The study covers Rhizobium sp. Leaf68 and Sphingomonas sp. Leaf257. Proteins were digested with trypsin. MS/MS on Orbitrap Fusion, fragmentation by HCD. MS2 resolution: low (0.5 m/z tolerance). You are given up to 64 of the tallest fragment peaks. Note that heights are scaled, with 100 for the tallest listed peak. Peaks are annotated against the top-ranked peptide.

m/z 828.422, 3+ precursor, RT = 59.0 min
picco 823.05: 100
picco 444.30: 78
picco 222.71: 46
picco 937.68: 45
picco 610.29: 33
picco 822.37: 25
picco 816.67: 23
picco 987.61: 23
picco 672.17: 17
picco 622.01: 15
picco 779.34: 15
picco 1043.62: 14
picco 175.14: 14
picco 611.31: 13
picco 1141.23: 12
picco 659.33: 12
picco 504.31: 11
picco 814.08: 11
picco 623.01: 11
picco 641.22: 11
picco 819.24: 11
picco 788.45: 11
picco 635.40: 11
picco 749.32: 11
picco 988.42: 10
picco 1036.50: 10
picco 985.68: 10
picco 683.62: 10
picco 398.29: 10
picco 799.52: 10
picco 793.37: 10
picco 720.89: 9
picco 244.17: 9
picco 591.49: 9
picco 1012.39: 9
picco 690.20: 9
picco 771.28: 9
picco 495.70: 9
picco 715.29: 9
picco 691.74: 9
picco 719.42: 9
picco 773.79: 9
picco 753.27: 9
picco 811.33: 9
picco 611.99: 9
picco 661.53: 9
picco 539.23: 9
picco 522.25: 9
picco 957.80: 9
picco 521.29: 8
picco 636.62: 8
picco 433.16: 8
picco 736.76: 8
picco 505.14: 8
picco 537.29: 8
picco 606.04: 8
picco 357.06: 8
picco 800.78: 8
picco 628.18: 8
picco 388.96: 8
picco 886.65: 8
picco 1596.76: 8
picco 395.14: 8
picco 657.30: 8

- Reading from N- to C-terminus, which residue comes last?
  Residue: arginine (R).

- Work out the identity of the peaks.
  175.14  y1
222.71  y3^2+
395.14  y7^2+
398.29  b3
444.30  y3
537.29  y10^2+
610.29  b5
611.31  b5 isotope
611.99  b11-H2O^2+
672.17  y13^2+
736.76  y14^2+
788.45  y7
800.78  y15^2+
822.37  prec-H2O^3+
937.68  y18^2+
1012.39  b9
1043.62  y20^2+
1596.76  b15

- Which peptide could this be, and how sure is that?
  RLQPDGSEEEVGLADVATGDRLR
ID confidence: 0.99

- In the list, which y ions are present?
  y1, y3, y7, y10, y13, y14, y15, y18 and y20.

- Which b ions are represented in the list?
  b3, b5, b9 and b15.

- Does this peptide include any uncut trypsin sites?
  The missed-cleavage count is 2, with no cut after R1 and R21.